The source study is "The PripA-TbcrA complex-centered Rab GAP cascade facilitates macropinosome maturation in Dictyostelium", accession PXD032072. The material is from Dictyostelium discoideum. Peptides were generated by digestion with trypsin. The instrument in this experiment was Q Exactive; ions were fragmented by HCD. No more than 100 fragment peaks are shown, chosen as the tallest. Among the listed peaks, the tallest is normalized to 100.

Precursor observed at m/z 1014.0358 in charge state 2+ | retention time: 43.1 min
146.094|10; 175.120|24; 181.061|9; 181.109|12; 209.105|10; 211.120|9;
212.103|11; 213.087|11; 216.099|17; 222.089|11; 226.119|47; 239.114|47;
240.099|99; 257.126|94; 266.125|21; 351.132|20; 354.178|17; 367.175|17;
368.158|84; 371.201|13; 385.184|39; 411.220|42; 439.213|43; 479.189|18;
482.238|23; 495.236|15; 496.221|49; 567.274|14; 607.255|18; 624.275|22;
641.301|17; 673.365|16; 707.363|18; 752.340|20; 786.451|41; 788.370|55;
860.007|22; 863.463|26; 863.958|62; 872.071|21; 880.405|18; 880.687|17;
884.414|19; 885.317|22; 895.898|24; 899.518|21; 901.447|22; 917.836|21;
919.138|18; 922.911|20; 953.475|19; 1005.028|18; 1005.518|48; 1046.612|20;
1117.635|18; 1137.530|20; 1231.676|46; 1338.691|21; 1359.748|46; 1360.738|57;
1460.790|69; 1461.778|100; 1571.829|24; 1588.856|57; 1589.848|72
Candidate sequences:
  MVAHQTQNAFLLQEIQR, probability 0.99
Formula: C88H143N27O26S
Theoretical neutral mass: 2026.0418 Da
Precursor error: +7.5 ppm
Explained intensity: 34%
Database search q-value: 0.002
Source protein: PH domain-containing protein DDB_G0275795 (DDB_G0275795, Q1ZXL0)
Position in protein: 681-697
Neutral mass: 2026.057 Da
Cleavage: one end was not made by the enzyme
Peak labels: 175.12 [y1], 367.18 [int. HQT], 411.22 [a4], 439.21 [b4], 482.24 [b9-H2O²⁺], 495.24 [int. HQTQ], 567.27 [b5], 673.37 [y5], 786.45 [y6], 863.46 [y14²⁺], 1005.03 [precursor-H2O²⁺], 1005.52 [precursor-NH3²⁺], 1046.61 [y8], 1117.64 [y9], 1231.68 [y10], 1359.75 [y11], 1460.79 [y12], 1571.83 [y13-NH3], 1588.86 [y13], 1589.85 [y13+i]